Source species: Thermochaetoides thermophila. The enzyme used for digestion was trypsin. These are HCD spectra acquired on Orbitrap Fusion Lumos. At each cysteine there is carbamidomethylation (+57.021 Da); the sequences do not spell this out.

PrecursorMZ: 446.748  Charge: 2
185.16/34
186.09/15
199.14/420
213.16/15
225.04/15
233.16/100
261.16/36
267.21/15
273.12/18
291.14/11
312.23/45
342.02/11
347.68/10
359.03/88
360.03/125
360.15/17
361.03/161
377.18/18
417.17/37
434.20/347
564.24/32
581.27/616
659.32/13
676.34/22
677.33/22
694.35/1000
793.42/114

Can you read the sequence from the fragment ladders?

The precursor at m/z 446.748 with charge 2+ has a neutral mass of 891.481 Da.

y-ion ladder, read starting at the C-terminus, from H2O plus a proton (19.018):
y(n) 377.18: +358.16 = residues not identified by this step
y(n) 434.20: +57.02 = G
y(n) 581.27: +147.07 = F
y(n) 694.35: +113.08 = L/I
y(n) 793.42: +99.07 = V
Intact peptide (MH+) less the final y ion: 99.07 = V

b ladder (N-terminus first), start = proton (1.007):
b2 199.14: +198.13 = a gap consistent with V + V
b3 312.23: +113.09 = L/I

Combined: VVLFG{358.16}. These steps give only the mass of each gap. L = Leu or Ile.

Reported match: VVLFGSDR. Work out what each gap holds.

Gap 358.16 -> SDR (358.160)
The peptide's calculated mass is 891.481 Da.

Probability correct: 99%
Fragment matches:
internal VL-CO: 185.16
b(2): 199.14
internal VL: 213.16
internal LF-CO: 233.16
internal LF: 261.16
y(2)-NH3: 273.12
y(5)²⁺: 291.14
b(3): 312.23
y(6)²⁺: 347.68
y(3)-NH3: 360.15
y(3): 377.18
y(4)-NH3: 417.17
y(4): 434.20
y(5)-NH3: 564.24
y(5): 581.27
y(6)-H2O: 676.34
y(6)-NH3: 677.33
y(6): 694.35
y(7): 793.42